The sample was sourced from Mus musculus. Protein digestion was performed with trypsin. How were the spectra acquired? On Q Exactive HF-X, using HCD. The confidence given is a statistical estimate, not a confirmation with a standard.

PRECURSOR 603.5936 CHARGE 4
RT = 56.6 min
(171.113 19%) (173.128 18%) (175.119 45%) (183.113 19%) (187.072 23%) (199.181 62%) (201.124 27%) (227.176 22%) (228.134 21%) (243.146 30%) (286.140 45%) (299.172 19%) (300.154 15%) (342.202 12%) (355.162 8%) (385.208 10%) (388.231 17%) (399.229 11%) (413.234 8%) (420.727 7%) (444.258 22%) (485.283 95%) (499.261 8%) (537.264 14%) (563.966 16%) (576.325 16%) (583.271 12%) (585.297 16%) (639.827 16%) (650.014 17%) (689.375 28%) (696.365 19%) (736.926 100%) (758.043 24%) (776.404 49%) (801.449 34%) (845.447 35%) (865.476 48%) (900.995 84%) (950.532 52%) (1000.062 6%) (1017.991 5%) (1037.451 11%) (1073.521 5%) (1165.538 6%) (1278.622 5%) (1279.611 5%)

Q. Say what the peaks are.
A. [(175.12, "y1"), (444.26, "y4"), (736.93, "y14++"), (801.45, "y15++"), (865.48, "y16++"), (901.00, "y17++"), (950.53, "y18++"), (1000.06, "y19++"), (227.18, "b2"), (342.20, "b3"), (199.18, "a2"), (171.11, "int(AV)"), (187.07, "int(DA)"), (286.14, "int(DAV)"), (299.17, "int(VAQ)"), (300.15, "int(LDA)"), (355.16, "int(QEP)"), (385.21, "int(DAVV)")]

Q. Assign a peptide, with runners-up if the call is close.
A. ILDAVVAQEPLHRGGGQIIPTAR (prob. 99%)

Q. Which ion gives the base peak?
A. That's y14++ at m/z 736.926, in other words the last 14 residues (PLHRGGGQIIPTAR), charge 2+.

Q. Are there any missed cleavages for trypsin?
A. 1 missed: after R13.

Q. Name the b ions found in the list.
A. b2 and b3.